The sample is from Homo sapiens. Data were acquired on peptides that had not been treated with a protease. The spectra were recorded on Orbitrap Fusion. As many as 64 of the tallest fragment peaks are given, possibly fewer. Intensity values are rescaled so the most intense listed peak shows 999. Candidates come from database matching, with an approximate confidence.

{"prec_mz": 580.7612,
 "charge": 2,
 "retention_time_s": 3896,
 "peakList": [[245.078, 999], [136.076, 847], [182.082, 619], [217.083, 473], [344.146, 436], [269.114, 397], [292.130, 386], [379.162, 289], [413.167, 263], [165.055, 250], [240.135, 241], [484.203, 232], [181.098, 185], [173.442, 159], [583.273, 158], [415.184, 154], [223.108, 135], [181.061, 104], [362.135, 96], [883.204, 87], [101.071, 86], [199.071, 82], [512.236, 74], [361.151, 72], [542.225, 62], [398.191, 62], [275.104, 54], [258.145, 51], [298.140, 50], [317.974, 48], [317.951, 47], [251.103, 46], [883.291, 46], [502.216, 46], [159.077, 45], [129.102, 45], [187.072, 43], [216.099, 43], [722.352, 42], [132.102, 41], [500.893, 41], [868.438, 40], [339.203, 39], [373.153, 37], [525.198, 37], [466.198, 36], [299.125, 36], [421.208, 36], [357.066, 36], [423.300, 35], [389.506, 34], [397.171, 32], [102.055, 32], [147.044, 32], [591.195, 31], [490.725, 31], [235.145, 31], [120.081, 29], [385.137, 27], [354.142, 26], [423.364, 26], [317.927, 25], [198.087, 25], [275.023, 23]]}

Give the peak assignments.
y1 (182.082); y2 (269.114); y3 (397.171); b2 (245.078); b3 (344.146); b4 (415.184); b5 (502.216); y2-H2O (251.103); y3-H2O (379.162); y4-H2O (542.225); b5-H2O (484.203); b6-H2O (583.273); a2 (217.083); internal-AS (159.077); internal-QS-H2O (198.087); internal-QS (216.099); internal-VAS-H2O (240.135); internal-VAS (258.145); internal-YQ (292.130); internal-ASVY (421.208); imm(Q) (101.071); imm(E) (102.055); imm(Y) (136.076)

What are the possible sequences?
1) DEVASVYQSY (confident)

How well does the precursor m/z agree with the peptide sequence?
The m/z calculates to 580.7589, so the error is +3.9 ppm.